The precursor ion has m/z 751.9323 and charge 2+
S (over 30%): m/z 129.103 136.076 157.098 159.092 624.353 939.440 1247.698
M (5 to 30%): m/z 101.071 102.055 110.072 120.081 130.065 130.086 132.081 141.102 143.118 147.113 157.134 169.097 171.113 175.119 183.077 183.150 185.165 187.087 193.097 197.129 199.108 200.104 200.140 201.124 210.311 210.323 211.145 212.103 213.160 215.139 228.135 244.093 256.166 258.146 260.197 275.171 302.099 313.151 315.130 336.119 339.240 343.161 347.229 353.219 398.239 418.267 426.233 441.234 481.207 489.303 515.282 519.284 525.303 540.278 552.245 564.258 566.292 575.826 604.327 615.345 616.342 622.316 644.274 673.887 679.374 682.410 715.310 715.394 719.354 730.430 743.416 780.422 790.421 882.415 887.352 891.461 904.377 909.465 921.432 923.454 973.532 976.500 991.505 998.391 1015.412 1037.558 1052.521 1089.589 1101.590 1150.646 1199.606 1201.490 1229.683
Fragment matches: 147.11 = y1, 275.17 = y2, 566.29 = y5, 679.37 = y6, 780.42 = y7, 909.47 = y8, 1037.56 = y9, 519.28 = y9++, 1150.65 = y10, 575.83 = y10++, 1247.70 = y11, 624.35 = y11++, 673.89 = y12++, 157.10 = b1, 256.17 = b2, 353.22 = b3, 130.09 = y1-NH3, 258.15 = y2-NH3, 891.46 = y8-H2O, 1229.68 = y11-H2O, 615.35 = y11-H2O++, 129.10 = a1, 743.42 = p-NH3++, 339.24 = PLK internal, 682.41 = PLKETI internal, 101.07 = immonium Q, 102.06 = immonium E, 120.08 = immonium F
Possible sequences:
* (carb)-LVPLKETISGFQK (confidence 90%)
PTMs: carbamylation on the N-terminus
Calculated monoisotopic mass: 1501.8504 Da
Intensity explained: 40%
Bonds covered: 10 of 12
Source protein: ATP synthase subunit beta (LOC116305101, A0A6P8IV21)
Observed mass: 1501.850 Da
Order taken from the database: S9-F11

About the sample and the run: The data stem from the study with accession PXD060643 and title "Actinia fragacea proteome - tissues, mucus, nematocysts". Derived from Actinia fragacea. Sample details: extract: SDT buffer protein extract, trypsin digest. Proteolysis: trypsin. Acquisition: HCD on Q Exactive HF.